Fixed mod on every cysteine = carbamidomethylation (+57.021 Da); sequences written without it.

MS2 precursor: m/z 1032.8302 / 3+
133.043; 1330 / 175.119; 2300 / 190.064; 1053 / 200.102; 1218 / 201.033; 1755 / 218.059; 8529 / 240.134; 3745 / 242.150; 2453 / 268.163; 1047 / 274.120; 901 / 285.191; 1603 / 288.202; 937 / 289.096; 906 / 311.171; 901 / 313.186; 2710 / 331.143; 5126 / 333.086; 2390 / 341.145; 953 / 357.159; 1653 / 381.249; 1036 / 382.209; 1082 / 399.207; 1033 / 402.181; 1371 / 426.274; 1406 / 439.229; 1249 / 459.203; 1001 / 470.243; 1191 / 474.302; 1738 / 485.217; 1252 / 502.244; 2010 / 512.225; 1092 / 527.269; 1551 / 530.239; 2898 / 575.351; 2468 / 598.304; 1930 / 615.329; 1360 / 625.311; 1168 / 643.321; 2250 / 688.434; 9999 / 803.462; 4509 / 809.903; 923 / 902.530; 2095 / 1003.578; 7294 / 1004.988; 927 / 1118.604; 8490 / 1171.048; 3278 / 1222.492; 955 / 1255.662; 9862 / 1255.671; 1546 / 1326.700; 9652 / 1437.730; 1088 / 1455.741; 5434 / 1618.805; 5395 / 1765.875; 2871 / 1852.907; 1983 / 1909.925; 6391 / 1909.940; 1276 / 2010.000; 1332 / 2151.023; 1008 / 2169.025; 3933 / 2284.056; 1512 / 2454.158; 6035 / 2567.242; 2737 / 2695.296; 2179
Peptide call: GCLAGALLGDCVGSFYEAHDTVDLTSVLR
Match probability: 0.99
Also possible: n/a
Modifications: only the fixed ones | Elemental formula: C133H210N36O45S2 | Monoisotopic mass: 3095.4692 Da | Error: -0.1 ppm | Explained intensity: 82%
Peak labels:
imm(C(cam)): 133.043
y1: 175.119
a2: 190.064
AGA internal: 200.102
b2: 218.059
LAG internal: 242.150
CL internal: 274.120
y2: 288.202
LAGA internal: 313.186
b3: 331.143
GDC internal: 333.086
b4: 402.181
b5: 459.203
y4: 474.302
a6: 502.244
b6-H2O: 512.225
b6: 530.239
y5: 575.351
a7: 615.329
b7-H2O: 625.311
b7: 643.321
y6: 688.434
y7: 803.462
y14^2: 809.903
y8: 902.530
y9: 1003.578
y10: 1118.604
y21^2: 1171.048
y11: 1255.662
y12: 1326.700
y13-H2O: 1437.730
y13: 1455.741
y14: 1618.805
y15: 1765.875
y16: 1852.907
y17: 1909.925
y19-H2O: 2151.023
y19: 2169.025
y20: 2284.056
y22: 2454.158
y23: 2567.242
y25: 2695.296

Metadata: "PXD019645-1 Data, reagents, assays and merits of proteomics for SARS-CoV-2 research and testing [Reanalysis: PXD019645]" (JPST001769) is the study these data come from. Digestion protease: trypsin. The mass spectrometer used for acquisition was Orbitrap Fusion Lumos.